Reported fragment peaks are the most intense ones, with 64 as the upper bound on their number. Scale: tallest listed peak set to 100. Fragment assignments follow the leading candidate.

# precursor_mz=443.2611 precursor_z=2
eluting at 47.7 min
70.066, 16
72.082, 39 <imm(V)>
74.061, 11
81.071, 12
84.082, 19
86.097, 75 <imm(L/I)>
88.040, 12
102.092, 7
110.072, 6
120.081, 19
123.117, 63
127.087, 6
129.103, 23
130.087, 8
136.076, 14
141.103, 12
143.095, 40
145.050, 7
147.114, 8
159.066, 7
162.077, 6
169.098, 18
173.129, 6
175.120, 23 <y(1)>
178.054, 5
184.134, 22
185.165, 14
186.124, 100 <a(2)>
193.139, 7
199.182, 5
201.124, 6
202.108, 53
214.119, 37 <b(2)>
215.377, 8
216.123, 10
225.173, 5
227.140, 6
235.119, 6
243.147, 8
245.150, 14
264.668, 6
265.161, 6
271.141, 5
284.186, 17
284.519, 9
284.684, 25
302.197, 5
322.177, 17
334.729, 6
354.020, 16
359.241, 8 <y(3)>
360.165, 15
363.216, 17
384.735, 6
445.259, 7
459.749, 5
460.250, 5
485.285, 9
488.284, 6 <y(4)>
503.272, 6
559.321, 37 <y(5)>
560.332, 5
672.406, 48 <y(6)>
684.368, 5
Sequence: NVIAELAR - almost certain
Modifications: none
Theoretical neutral mass: 884.5080 Da
Precursor mass error: -0.4 ppm
Explained intensity: 35%
Cleavages seen: 5 of 7
Protein: Uncharacterized protein (Esi_0158_0012, D8LG73)
Species: Ectocarpus siliculosus

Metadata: The biological material was derived from Ectocarpus siliculosus. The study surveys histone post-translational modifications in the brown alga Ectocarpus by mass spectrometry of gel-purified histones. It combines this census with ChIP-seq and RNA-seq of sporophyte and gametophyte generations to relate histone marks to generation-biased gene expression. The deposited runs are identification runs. Conditions of this sample: strain: Ec32; material: histones from isolated nuclei; extract: acid-extracted histones, SDS-PAGE gel band, protease digest. For digestion, trypsin was used. Spectra from Q Exactive HF-X, fragmentation method HCD.